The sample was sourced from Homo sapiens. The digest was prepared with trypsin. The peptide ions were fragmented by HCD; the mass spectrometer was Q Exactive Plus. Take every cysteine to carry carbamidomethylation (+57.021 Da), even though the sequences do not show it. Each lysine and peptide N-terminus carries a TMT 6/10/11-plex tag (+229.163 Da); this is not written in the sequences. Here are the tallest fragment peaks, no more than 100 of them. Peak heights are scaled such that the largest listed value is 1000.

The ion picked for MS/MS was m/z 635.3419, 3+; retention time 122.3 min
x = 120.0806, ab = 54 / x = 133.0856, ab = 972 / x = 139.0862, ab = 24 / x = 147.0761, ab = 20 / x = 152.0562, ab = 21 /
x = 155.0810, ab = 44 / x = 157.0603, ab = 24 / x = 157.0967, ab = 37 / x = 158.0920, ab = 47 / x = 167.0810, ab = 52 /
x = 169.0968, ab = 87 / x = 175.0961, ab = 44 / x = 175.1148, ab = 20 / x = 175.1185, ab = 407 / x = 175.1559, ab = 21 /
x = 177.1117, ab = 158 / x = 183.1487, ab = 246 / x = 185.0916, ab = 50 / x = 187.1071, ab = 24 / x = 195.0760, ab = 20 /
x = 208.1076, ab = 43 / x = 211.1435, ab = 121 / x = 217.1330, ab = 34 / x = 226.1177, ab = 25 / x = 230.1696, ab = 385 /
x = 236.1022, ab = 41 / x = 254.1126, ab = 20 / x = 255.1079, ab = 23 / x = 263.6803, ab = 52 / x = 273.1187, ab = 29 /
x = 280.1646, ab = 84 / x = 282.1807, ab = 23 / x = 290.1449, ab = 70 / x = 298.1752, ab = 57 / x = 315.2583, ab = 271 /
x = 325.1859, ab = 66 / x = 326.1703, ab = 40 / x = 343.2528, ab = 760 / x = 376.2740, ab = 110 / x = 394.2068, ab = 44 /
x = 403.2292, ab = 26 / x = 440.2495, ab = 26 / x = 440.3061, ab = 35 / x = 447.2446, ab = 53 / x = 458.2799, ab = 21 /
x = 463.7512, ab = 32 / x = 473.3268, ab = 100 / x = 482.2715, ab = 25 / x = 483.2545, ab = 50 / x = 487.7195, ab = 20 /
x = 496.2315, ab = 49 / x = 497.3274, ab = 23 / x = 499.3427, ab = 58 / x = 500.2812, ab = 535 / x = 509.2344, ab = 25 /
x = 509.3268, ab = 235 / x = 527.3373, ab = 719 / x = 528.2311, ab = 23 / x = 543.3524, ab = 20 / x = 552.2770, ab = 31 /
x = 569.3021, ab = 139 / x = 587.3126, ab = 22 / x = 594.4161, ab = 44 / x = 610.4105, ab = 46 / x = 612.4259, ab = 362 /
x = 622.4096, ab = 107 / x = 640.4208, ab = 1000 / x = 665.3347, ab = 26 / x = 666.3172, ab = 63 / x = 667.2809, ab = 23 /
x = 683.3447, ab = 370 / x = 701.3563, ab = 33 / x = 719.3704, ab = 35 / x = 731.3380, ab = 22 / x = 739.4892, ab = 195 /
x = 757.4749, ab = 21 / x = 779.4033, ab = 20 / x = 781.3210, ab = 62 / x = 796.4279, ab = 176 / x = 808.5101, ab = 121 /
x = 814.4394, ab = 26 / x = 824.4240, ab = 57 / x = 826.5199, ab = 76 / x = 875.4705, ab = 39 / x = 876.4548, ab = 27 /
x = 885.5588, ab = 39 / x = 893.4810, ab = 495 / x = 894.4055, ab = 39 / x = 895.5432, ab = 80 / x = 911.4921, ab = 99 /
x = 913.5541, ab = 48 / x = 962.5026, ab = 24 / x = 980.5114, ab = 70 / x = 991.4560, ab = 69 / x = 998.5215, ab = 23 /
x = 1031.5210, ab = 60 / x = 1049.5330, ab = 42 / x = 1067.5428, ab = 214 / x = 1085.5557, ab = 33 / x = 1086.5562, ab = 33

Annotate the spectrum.
m/z 175.12: y(1) +R
m/z 290.14: y(2) +D
m/z 403.23: y(3) +L
m/z 500.28: y(4) +P
m/z 667.28: y(5) +S(+79.97)
m/z 781.32: y(6) +N
m/z 894.41: y(7) +L
m/z 991.46: y(8) +P
m/z 496.23: y(8)++
m/z 343.25: b(1) +I
m/z 440.31: b(2) +P
m/z 527.34: b(3) +S
m/z 640.42: b(4) +I
m/z 739.49: b(5) +V
m/z 826.52: b(6) +S
m/z 913.55: b(7) +S
m/z 158.09: y(1)-NH3
m/z 273.12: y(2)-NH3
m/z 482.27: y(4)-H2O
m/z 483.25: y(4)-NH3
m/z 569.30: y(5)-H3PO4
m/z 683.34: y(6)-H3PO4
m/z 796.43: y(7)-H3PO4
m/z 893.48: y(8)-H3PO4
m/z 447.24: y(8)-H3PO4++
m/z 487.72: y(8)-NH3++
m/z 980.51: y(9)-H3PO4
m/z 1067.54: y(10)-H3PO4
m/z 509.33: b(3)-H2O
m/z 622.41: b(4)-H2O
m/z 808.51: b(6)-H2O
m/z 895.54: b(7)-H2O
m/z 315.26: a(1)
m/z 499.34: a(3)
m/z 612.43: a(4)
m/z 885.56: a(7)
m/z 157.10: internal PS-CO
m/z 167.08: internal PS-H2O
m/z 169.10: internal VS-H2O
m/z 183.15: internal PL-CO
m/z 185.09: internal PS
m/z 187.11: internal VS
m/z 211.14: internal PL
m/z 280.16: internal PSI-H2O
m/z 298.18: internal PSI
m/z 325.19: internal PLN
m/z 326.17: internal PLD
m/z 230.17: cleaved tag

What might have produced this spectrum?
- IPSIVSSPLNS(+79.97)PLDR: almost certain, 99%